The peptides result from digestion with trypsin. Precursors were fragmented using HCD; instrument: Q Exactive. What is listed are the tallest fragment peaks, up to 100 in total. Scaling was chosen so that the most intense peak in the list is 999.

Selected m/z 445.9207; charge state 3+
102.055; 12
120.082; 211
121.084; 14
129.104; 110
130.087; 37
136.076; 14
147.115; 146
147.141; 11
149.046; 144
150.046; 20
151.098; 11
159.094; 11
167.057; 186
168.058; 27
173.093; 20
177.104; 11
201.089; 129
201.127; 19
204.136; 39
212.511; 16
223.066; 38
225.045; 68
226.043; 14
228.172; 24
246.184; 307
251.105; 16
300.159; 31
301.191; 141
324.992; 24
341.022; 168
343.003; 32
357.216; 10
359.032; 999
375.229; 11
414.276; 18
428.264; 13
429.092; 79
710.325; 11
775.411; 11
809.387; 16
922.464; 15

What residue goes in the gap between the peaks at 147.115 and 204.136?
The observed gap, 57.021, agrees with the residue mass of glycine (G), 57.021.

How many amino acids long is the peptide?
The peptide is 12 residues long.

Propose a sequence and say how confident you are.
1. FGDFKDVLIPGK, 0.99

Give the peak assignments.
imm F (120.082), imm F M+1 (121.084), y1-H2O (129.104), y1-NH3 (130.087), y1 (147.115), y3++ (151.098), a2 (177.104), y2 (204.136), y3 (301.191), y4 (414.276), b6 (710.325), b7 (809.387), b8 (922.464)